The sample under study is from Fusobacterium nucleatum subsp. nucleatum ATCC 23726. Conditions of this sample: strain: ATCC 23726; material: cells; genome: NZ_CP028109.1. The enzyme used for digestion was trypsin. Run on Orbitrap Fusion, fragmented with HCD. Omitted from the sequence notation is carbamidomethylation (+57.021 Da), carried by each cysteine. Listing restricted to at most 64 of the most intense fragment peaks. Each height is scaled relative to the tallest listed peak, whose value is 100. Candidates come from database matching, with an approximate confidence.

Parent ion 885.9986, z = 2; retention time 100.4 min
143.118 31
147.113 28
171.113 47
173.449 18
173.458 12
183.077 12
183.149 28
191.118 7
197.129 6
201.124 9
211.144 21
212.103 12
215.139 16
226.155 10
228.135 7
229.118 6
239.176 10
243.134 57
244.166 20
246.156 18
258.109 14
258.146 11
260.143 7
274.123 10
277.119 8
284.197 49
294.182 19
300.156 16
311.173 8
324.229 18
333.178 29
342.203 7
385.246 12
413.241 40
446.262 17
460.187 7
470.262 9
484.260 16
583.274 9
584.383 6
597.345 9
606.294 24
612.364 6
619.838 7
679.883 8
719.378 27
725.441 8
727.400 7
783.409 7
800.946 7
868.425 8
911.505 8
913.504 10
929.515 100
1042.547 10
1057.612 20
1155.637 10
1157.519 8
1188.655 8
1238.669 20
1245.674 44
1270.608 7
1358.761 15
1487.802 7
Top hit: AVLEIGMKPILCIGEK (near certain, 99%)
Monoisotopic mass: 1769.9783 Da; Precursor error: +2.4 ppm; Explained intensity: 70%; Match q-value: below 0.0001; Taxon: Fusobacterium nucleatum; Observed mass: 1769.983 Da
Peak assignments:
143.118 31 a2
147.113 28 y1
171.113 47 b2
173.449 18 unknown
173.458 12 unknown
183.077 12 unknown
183.149 28 int. PI-CO
191.118 7 unknown
197.129 6 unknown
201.124 9 unknown
211.144 21 int. PI
212.103 12 unknown
215.139 16 int. LE-CO
226.155 10 int. KP
228.135 7 unknown
229.118 6 unknown
239.176 10 unknown
243.134 57 int. LE
244.166 20 unknown
246.156 18 unknown
258.109 14 unknown
258.146 11 y2-H2O
260.143 7 int. MK
274.123 10 int. LC
277.119 8 unknown
284.197 49 b3
294.182 19 unknown
300.156 16 int. EIG
311.173 8 unknown
324.229 18 int. PIL
333.178 29 y3
342.203 7 int. VLE
385.246 12 a4
413.241 40 b4
446.262 17 y4
460.187 7 int. CIGE
470.262 9 unknown
484.260 16 int. PILC
583.274 9 unknown
584.383 6 unknown
597.345 9 int. PILCI
606.294 24 y5
612.364 6 unknown
619.838 7 unknown
679.883 8 y12²⁺
719.378 27 y6
725.441 8 unknown
727.400 7 unknown
783.409 7 unknown
800.946 7 y14²⁺
868.425 8 unknown
911.505 8 y8-H2O
913.504 10 unknown
929.515 100 y8
1042.547 10 unknown
1057.612 20 y9
1155.637 10 unknown
1157.519 8 unknown
1188.655 8 y10
1238.669 20 unknown
1245.674 44 y11
1270.608 7 unknown
1358.761 15 y12
1487.802 7 y13